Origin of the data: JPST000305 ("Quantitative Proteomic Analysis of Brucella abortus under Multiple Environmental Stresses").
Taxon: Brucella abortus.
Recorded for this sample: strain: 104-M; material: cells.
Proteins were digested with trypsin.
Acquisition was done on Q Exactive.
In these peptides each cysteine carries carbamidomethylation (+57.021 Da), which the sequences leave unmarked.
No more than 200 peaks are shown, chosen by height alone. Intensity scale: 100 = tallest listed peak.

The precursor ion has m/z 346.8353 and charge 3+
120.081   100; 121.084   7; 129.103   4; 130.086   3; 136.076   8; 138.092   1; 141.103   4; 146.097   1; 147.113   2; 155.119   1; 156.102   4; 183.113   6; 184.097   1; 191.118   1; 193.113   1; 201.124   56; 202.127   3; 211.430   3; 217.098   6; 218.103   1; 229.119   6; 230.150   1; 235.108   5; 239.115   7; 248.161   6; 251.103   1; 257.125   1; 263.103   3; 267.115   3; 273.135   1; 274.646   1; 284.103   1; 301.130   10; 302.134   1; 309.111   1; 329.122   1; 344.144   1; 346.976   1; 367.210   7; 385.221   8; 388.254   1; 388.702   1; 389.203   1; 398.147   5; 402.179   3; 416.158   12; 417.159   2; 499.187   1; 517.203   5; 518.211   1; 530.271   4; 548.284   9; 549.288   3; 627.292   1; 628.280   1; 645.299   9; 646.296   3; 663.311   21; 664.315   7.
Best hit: FDLDYHTK
Estimated confidence: 99%
Modifications: none
Formula: C48H67N11O15
Calculated mass: 1037.4818 Da
Mass error: +2.2 ppm
Matched intensity: 87%
Source protein: Adenylosuccinate lyase (purB, Q57DQ7)
Location: 415-422
Assigned peaks:
F immonium 120.08
F immonium iso1 121.08
y1-H2O 129.10
y1-NH3 130.09
Y immonium 136.08
y1 147.11
y3^2 193.11
int(DL-CO) 201.12
int(DL-CO) iso1 202.13
int(DL) 229.12
y2-H2O 230.15
a2 235.11
int(HT) 239.12
y2 248.16
b2 263.10
int(YH-CO) 273.14
y4^2 274.65
int(YH) 301.13
int(YH) iso1 302.13
int(DLD) 344.14
y3-H2O 367.21
y3 385.22
y6^2 388.70
y6^2 iso1 389.20
int(YHT) 402.18
int(DYH) 416.16
int(DYH) iso1 417.16
int(DYHT) 517.20
int(DYHT) iso1 518.21
y4-H2O 530.27
y4 548.28
y4 iso1 549.29
y5-H2O 645.30
y5 663.31
y5 iso1 664.32